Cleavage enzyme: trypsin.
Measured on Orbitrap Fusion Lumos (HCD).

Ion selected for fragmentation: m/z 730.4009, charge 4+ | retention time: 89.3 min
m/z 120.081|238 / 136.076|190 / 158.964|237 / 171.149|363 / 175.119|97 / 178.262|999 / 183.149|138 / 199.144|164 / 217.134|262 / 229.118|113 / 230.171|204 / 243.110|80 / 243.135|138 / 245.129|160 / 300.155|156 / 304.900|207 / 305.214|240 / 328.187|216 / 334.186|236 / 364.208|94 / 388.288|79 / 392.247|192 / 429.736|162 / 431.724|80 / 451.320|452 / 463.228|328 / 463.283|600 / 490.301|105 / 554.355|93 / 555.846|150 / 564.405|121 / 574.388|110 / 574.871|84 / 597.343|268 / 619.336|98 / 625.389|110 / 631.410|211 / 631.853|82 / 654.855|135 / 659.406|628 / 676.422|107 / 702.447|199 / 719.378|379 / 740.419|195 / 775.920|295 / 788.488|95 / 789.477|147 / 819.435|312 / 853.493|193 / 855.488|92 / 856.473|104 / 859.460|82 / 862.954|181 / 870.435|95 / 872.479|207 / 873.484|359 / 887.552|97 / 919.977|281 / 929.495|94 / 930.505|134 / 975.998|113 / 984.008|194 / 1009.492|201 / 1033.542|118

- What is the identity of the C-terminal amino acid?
  R (arginine).

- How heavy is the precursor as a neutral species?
  2917.574 Da, from (m/z − 1.00728) × 4.

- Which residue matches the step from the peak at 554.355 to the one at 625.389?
  Gap of 71.034 observed, consistent with residue mass 71.037 for alanine (A).

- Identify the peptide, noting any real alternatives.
  VVELLADIVQNSSLEDSQIEK[TMTpro]ER
ID confidence: 0.99

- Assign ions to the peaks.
  a2 171.149; y1 175.119; b2 199.144; int. LAD 300.155; tag ion 305.214; b3 328.187; b5 554.355; y7++ 597.343; b6 625.389; y8++ 654.855; y9++ 719.378; b7 740.419; y10++ 775.920; y11++ 819.435; b8 853.493; y12++ 862.954; y13++ 919.977; y14++ 984.008; y15++ 1033.542

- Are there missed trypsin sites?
  1 found, after K21.

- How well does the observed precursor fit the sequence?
  +6.0 ppm, based on a calculated m/z of 730.3965.

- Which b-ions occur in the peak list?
  b2, b3, b5, b6, b7 and b8.